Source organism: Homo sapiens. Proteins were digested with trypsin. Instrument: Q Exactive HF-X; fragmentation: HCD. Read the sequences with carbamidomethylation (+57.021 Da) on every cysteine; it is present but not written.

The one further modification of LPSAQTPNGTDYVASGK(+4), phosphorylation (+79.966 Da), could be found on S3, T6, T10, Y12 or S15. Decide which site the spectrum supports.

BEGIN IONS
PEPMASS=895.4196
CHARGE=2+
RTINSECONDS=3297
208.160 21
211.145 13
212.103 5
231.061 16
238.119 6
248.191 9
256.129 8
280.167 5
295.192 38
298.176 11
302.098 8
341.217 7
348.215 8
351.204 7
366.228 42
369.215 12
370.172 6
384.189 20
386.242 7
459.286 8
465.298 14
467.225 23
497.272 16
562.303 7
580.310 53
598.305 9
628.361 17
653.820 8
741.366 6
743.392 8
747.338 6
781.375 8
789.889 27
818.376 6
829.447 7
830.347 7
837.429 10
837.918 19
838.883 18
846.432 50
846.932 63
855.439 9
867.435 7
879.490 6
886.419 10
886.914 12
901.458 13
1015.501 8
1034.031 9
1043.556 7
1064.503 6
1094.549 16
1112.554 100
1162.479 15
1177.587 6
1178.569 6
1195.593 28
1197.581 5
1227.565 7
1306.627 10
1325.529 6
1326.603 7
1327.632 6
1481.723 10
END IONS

The modification lies on T6, hence LPSAQT(ph)PNGTDYVASGK(+4). For b3 at 298.176, b4 at 369.215 and b5 at 497.272, T6 gives a match and placement on S3 gives none. Fits T6, not T10: y9 at 901.458, y10 at 1015.501 and y11 at 1112.554. y6 at 628.361, y11 at 1112.554 and b11 at 1162.479: consistent with T6, not with Y12.

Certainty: 99%
Ion assignments: 1112.554 (y11); 846.932 (p-H3PO4^2 13C); 580.310 (b6-H3PO4); 846.432 (p-H3PO4^2); 366.228 (y4); 295.192 (y3); 1195.593 (y12-H3PO4); 789.889 (y16-H3PO4^2); 208.160 (y2); 384.189 (int. PSAQ); 838.883 (y16^2); 628.361 (y6); 497.272 (b5); 1094.549 (y11-H2O); 1162.479 (b11); 465.298 (y5); 211.145 (b2); 901.458 (y9); 886.914 (p-NH3^2); 369.215 (b4); 298.176 (b3); 1481.723 (y15-H3PO4); 886.419 (p-H2O^2); 598.305 (y12-H3PO4^2); 1015.501 (y10); 348.215 (y4-H2O); 256.129 (int. PSA); 743.392 (y7); 351.204 (b4-H2O); 1227.565 (b12-H3PO4); 341.217 (a4); 741.366 (y15-H3PO4^2); 1064.503 (b11-H3PO4); 370.172 (int. PNGT); 238.119 (int. PSA-H2O); 212.103 (int. PN); 280.167 (b3-H2O)